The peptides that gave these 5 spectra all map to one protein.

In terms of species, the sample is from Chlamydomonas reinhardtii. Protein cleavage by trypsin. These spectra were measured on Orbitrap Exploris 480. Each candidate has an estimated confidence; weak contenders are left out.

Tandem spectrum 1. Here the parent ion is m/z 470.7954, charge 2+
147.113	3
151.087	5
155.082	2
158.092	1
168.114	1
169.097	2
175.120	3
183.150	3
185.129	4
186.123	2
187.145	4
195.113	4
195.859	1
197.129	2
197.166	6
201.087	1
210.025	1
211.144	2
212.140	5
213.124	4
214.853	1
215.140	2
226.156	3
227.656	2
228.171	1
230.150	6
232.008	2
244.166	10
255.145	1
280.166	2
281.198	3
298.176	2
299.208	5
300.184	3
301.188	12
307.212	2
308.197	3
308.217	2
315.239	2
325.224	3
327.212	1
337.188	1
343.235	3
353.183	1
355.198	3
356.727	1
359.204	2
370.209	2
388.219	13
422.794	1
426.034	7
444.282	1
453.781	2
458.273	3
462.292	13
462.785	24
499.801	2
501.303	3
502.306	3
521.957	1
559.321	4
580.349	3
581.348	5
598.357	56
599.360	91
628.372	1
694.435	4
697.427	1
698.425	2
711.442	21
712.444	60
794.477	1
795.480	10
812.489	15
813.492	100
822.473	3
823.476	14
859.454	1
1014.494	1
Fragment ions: 598.357 y(6) | 711.442 y(7) | 812.489 y(8) | 388.219 y(4) | 301.188 y(3) | 244.166 y(2) | 230.150 b(2) | 212.140 b(2)-H2O | 213.124 b(2)-NH3 | 147.113 y(1) | 355.198 int(PLSG) | 226.156 y(2)-H2O | 325.224 b(3)-H2O | 343.235 b(3) | 580.349 y(6)-H2O | 501.303 y(5) | 298.176 int(PLS) | 370.209 y(4)-H2O | 315.239 a(3) | 280.166 int(PLS-H2O) | 697.427 b(7) | 794.477 b(8)
Call: KTLPLSGPK (confidence 99%)

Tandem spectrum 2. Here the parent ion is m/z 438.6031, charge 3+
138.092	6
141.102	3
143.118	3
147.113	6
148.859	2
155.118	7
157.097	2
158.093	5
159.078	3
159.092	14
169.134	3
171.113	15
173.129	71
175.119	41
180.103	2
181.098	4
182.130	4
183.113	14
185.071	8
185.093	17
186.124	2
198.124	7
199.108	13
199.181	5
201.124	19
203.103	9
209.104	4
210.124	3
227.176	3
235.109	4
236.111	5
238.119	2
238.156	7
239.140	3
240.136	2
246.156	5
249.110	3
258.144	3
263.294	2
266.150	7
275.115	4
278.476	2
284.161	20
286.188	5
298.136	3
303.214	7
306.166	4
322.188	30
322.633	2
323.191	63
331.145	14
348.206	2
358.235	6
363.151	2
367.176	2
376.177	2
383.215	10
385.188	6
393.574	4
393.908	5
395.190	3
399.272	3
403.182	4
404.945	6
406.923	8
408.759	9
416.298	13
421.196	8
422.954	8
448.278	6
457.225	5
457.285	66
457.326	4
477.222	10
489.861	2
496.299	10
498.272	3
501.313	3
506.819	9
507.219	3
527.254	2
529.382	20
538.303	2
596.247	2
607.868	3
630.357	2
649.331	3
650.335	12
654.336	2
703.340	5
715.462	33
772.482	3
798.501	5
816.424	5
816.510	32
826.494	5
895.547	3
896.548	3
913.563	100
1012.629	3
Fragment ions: 913.563 y(7) | 173.129 a(2) | 457.285 y(7)^2 | 175.119 y(1) | 715.462 y(5) | 816.510 y(6) | 529.382 y(4) | 284.161 b(3)-H2O | 201.124 b(2) | 185.093 int(TT-H2O) | 171.113 int(PT-CO) | 183.113 b(2)-H2O | 159.092 imm. W | 416.298 y(3) | 199.108 int(PT) | 408.759 y(6)^2 | 203.103 int(TT) | 506.819 y(8)^2 | 303.214 y(2) | 385.188 int(PTW) | 358.235 y(5)^2 | 448.278 y(7)-H2O^2 | 199.181 int(LL-CO) | 158.093 y(1)-NH3 | 286.188 y(2)-NH3 | 798.501 y(6)-H2O | 181.098 int(PT-H2O) | 399.272 y(3)-NH3 | 1012.629 y(8) | 227.176 int(LL) | 498.272 int(PTWL) | 895.547 y(7)-H2O | 607.868 y(10)^2 | 367.176 int(PTW-H2O)
Call: VTTVPTWLLKR (confidence 99%)

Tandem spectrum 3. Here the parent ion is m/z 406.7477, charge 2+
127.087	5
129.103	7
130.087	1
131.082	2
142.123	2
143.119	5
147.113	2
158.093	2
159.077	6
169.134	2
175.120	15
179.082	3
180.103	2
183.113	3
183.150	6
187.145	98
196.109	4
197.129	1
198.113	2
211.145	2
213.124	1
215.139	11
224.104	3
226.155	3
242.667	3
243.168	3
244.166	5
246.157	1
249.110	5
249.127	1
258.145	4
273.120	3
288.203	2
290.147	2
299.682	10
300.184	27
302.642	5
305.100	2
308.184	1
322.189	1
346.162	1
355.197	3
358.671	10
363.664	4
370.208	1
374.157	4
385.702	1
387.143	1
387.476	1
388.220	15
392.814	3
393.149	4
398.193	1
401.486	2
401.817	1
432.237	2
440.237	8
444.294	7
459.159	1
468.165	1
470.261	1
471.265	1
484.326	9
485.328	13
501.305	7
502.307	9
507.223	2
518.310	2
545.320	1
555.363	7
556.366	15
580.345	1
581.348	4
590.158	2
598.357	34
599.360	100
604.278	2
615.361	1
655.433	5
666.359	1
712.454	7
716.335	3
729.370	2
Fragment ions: 187.145 a(2) | 598.357 y(6) | 388.220 y(4) | 215.139 b(2) | 299.682 y(6)^2 | 501.305 y(5) | 129.103 y(1)-H2O | 244.166 y(2) | 258.145 int(LSG) | 226.155 y(2)-H2O | 355.197 int(PLSG) | 147.113 y(1) | 370.208 y(4)-H2O | 197.129 b(2)-H2O | 580.345 y(6)-H2O | 130.087 y(1)-NH3
Call: TLPLSGPK (confidence 95%)

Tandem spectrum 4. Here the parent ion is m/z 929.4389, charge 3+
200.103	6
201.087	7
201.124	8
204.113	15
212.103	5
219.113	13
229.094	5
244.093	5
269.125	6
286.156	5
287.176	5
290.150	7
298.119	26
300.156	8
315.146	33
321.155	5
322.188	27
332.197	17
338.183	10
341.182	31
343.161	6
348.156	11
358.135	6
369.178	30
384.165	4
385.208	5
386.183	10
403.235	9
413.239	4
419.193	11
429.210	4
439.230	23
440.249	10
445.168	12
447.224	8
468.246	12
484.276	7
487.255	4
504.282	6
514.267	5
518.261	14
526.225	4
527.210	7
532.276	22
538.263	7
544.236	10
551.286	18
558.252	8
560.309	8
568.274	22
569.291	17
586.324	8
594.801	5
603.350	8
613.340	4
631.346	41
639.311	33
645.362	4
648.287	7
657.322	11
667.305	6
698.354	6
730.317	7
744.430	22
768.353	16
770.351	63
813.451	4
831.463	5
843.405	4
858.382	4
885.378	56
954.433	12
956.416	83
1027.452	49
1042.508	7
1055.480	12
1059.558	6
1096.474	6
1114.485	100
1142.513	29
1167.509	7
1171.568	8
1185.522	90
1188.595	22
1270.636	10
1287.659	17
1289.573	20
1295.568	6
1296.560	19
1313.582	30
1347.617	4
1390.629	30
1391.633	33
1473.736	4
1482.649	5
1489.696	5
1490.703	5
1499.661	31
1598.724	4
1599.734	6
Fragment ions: 1114.485 y(10) | 1185.522 y(11) | 956.416 y(8) | 770.351 y(6) | 885.378 y(7) | 1027.452 y(9) | 631.346 b(6) | 639.311 y(5) | 315.146 int(WQ) | 1499.661 y(13) | 1313.582 y(12) | 439.230 y(3) | 568.274 y(4) | 532.276 b(5) | 1188.595 b(11) | 744.430 b(7) | 1296.560 y(12)-NH3 | 332.197 b(3) | 1287.659 b(12) | 219.113 int(AF) | 445.168 int(SNNE) | 419.193 int(AFAE) | 348.156 int(FAE) | 386.183 int(WQA) | 338.183 y(2) | 1270.636 b(12)-NH3 | 403.235 b(4) | 1171.568 b(11)-NH3 | 603.350 a(6) | 447.224 int(FAEV) | 201.124 int(LS) | 300.156 int(AEV) | 201.087 int(AE) | 1167.509 y(11)-H2O | 290.150 int(AFA) | 648.287 y(12)-H2O^2 | 343.161 int(NEV) | 358.135 int(NNE) | 200.103 int(QA) | 504.282 a(5) | 1059.558 b(10) | 1096.474 y(10)-H2O | 1599.734 y(14) isotope | 1295.568 y(12)-H2O | 286.156 int(VW) | 831.463 b(8) | 229.094 int(NN) | 514.267 b(5)-H2O | 244.093 int(NE) | 321.155 y(2)-NH3 | 1598.724 y(14) | 429.210 int(LSNN) | 813.451 b(8)-H2O | 1473.736 b(13) | 413.239 int(AEVL) | 613.340 b(6)-H2O
Call: LAFAEVLSNNEVWQASAADMAETYR (confidence 99%)

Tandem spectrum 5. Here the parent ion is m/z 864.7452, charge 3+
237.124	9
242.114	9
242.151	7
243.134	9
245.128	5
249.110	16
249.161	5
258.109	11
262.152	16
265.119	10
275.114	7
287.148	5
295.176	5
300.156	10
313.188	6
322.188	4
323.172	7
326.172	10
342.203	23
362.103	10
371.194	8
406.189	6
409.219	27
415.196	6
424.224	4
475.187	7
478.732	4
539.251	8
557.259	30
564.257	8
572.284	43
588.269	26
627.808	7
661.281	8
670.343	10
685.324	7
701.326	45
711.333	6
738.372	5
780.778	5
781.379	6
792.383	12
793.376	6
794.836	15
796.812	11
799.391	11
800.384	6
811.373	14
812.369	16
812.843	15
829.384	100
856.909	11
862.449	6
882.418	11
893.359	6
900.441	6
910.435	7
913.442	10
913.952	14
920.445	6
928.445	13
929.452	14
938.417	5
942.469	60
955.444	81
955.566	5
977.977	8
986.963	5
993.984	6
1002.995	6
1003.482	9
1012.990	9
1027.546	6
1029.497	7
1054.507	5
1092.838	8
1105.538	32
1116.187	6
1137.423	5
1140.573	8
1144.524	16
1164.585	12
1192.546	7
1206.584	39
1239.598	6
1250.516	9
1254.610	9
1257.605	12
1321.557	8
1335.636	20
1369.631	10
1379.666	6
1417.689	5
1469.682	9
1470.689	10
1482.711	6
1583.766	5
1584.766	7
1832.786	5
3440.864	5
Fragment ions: 829.384 b(8) | 942.469 y(7) | 701.326 y(5) | 572.284 y(4) | 1206.584 y(9) | 1105.538 y(8) | 557.259 int(PGSVTD) | 409.219 y(3) | 588.269 b(5) | 342.203 b(3) | 1335.636 y(10) | 1144.524 b(11) | 262.152 y(2) | 812.369 y(6)-NH3 | 811.373 b(8)-H2O | 929.452 b(9) isotope | 928.445 b(9) | 1257.605 b(12) | 258.109 int(QE) | 265.119 int(TY) | 1470.689 b(14)-H2O isotope | 362.103 int(DMD) | 1469.682 b(14)-H2O | 237.124 int(TY-CO) | 243.134 int(LE) | 242.114 int(PGS) | 371.194 int(LQE) | 475.187 int(LDMD) | 1029.497 b(10) | 910.435 b(9)-H2O | 242.151 int(LQ) | 685.324 b(6) | 1239.598 b(12)-H2O | 993.984 y(17)-H2O^2 | 406.189 y(6)-H2O^2 | 415.196 y(6)^2 | 1002.995 y(17)^2 | 245.128 y(2)-NH3
Call: LLDMDPGSVTDLETYLQEYFSR (confidence 99%)

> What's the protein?
NmrA-like domain-containing protein (CHLRE_02g142146v5, A8JDK2).

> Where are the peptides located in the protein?
KTLPLSGPK (250-258), TLPLSGPK (251-258), VTTVPTWLLKR (279-289), LAFAEVLSNNEVWQASAADMAETYR (307-331), LLDMDPGSVTDLETYLQEYFSR (332-353).

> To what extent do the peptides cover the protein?
Coverage: 67 of 372 residues, 18%.